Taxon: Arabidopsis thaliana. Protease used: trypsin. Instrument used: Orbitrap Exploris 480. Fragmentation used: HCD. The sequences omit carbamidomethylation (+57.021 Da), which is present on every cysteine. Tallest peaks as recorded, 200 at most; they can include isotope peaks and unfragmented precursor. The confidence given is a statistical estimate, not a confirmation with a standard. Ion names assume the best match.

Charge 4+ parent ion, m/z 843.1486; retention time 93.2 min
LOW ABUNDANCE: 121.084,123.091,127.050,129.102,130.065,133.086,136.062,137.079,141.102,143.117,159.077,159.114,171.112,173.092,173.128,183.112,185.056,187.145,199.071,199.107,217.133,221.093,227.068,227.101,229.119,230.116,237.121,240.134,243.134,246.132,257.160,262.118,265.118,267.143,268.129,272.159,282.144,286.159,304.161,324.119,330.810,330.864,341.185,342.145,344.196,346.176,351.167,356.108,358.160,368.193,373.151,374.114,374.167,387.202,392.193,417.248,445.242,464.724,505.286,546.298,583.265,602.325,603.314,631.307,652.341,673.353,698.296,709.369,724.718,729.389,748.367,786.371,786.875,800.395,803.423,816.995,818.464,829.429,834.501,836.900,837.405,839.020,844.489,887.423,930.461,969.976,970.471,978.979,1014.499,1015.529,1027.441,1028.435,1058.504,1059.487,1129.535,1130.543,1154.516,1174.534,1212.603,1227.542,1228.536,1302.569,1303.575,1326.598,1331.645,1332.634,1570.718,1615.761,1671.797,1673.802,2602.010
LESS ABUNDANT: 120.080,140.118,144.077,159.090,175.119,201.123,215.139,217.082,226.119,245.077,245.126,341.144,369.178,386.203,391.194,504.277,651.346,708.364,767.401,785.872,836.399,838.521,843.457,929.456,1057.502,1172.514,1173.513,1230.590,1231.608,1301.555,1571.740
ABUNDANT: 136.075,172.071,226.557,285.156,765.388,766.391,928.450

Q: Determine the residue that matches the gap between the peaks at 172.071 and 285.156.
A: Subtraction gives 113.085, which matches the residue mass of leucine or isoleucine (L/I) (113.084).

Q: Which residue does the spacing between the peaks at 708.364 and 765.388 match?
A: Spacing 57.024 -> glycine (G), residue mass 57.021.

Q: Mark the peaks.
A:
ion	m/z
immonium F	120.080
immonium F isotope	121.084
immonium Y	136.075
immonium Y isotope	137.079
int(GI-CO)	143.117
a2	144.077
immonium W	159.090
int(GI)	171.112
b2	172.071
int(VT-CO)	173.128
y1	175.119
int(VT-H2O)	183.112
int(IT-CO)	187.145
int(DT-H2O)	199.071
int(TP)	199.107
int(VT)	201.123
int(IT)	215.139
int(DT)	217.082
int(PF-CO)	217.133
int(YG)	221.093
int(PQ)	226.119
int(ED-H2O)	227.068
int(DL)	229.119
int(LE)	243.134
int(ED)	245.077
int(PF)	245.126
int(PF) isotope	246.132
a3	257.160
int(GGF)	262.118
b3-H2O	267.143
b3-NH3	268.129
int(GIT)	272.159
b3	285.156
b3 isotope	286.159
y2	304.161
int(PQD)	341.144
int(PQD) isotope	342.145
int(PFV)	344.196
y6-NH3++	346.176
int(DLE)	358.160
b4-H2O	368.193
b4-NH3	369.178
y3-NH3	374.167
b4	386.203
y3	391.194
int(TPFV)	445.242
y8++	464.724
y4	504.277
y5	651.346
int(PQDLED)	698.296
y6	708.364
y6 isotope	709.369
b7	729.389
y7-NH3	748.367
y7	765.388
y7 isotope	766.391
y7 2nd isotope	767.401
y8	928.450
y8 isotope	929.456
y8 2nd isotope	930.461
y9	1057.502
y9 isotope	1058.504
y10-H2O	1154.516
y10	1172.514
y10 isotope	1173.513
y11	1301.555
y11 isotope	1302.569
y11 2nd isotope	1303.575

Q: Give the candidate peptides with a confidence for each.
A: NGITPFVTVFHWDTPQDLEDEYGGFLSER
Confidence: secure, 99%

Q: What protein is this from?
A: Beta-glucosidase 23 (BGLU23, Q9SR37), residues 147 to 175 (other genes whose proteins hold it: 2).